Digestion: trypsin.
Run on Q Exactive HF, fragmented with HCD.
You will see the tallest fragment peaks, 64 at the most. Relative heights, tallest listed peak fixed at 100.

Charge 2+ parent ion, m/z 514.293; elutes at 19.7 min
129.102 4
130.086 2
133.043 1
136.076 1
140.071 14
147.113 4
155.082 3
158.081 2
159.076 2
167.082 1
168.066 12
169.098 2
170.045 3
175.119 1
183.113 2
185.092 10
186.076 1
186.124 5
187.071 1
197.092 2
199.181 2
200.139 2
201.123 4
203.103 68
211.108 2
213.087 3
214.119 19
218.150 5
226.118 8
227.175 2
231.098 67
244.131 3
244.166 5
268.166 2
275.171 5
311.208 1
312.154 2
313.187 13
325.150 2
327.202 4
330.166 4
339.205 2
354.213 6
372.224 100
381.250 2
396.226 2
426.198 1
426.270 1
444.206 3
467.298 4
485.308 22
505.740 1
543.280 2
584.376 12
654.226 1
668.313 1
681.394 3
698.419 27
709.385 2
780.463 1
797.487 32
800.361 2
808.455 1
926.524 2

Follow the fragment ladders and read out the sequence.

With m/z 514.293 and charge 2+, the precursor has a neutral mass of 1026.571 Da.

Reading from the C-terminal end, the y series starts at water plus a proton (19.018):
y1 147.113: +128.095 = K
y2 218.150: +71.037 = A
y3 275.171: +57.021 = G
y4 372.224: +97.053 = P
y5 485.308: +113.084 = L/I
y6 584.376: +99.068 = V
y7 698.419: +114.043 = N
y8 797.487: +99.068 = V
y9 926.524: +129.037 = E
From the last y ion to the intact peptide (MH+): 101.05 = T

b series, read from the N-terminus, starting from a proton (1.007):
b2 231.098: +230.091 = a gap that could be E + T, or M + V
b3 330.166: +99.068 = V
b4 444.206: +114.040 = N
b5 543.280: +99.074 = V

Calculated mass 1026.571 Da; matched peptide TEVNVLPGAK. The masses do not tell L from I, so that choice is not read from the ladders.

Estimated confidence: almost certain, 99%
Peak annotations: 129.10 y1-H2O, 130.09 y1-NH3, 147.11 y1, 155.08 int(PG), 186.12 int(VN-CO), 200.14 y2-H2O, 201.12 y2-NH3, 203.10 a2, 213.09 b2-H2O, 214.12 int(VN), 218.15 y2, 226.12 int(PGA), 231.10 b2, 268.17 int(LPG), 275.17 y3, 312.15 b3-H2O, 313.19 int(VNV), 327.20 int(NVL), 330.17 b3, 339.21 int(LPGA), 354.21 y4-H2O, 372.22 y4, 426.20 b4-H2O, 426.27 int(VNVL), 444.21 b4, 485.31 y5, 543.28 b5, 584.38 y6, 681.39 y7-NH3, 698.42 y7, 780.46 y8-NH3, 797.49 y8, 926.52 y9